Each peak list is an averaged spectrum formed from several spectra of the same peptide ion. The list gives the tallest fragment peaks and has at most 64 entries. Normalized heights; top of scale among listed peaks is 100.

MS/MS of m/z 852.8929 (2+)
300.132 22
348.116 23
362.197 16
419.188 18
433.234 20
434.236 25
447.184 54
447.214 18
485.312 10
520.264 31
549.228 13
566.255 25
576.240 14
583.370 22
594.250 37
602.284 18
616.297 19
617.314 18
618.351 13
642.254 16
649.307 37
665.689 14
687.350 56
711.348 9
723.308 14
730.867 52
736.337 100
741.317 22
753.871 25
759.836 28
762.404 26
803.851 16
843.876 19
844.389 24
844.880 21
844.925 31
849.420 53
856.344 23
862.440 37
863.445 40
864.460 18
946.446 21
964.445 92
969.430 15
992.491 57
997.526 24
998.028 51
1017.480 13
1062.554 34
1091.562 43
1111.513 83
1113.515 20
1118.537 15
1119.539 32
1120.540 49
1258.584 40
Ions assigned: y3 +QSK = 362.197, y4 +A = 433.234, y5 +S = 520.264, y6 +E = 649.307, y7 +S = 736.337, y8 +L = 849.420, y9 +D = 964.445, y10 +F = 1111.513, y11 +F = 1258.584, y13++ +ME = 759.836, b4 = 447.184, b5 +F = 594.250, b6 +F = 741.317, b7 +D = 856.344, b8 +L = 969.430, b3-H2O = 300.132, b5-H2O = 576.240, b6-H2O = 723.308, a4 = 419.188, a5 = 566.255, parent-H2O++ = 843.876, internal SME = 348.116, parent-H2O++ M+1 = 844.389, parent-H2O++ M+2 = 844.880
Top hit: VSMEFFDLSESAQSK
Probability correct: 0.99
Could also be: none found
PTMs: none | Elemental formula: C74H113N17O27S | Theoretical neutral mass: 1703.7713 Da | Matched intensity: 49%

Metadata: Organism: Zea mays. Spectra were acquired by CID fragmentation.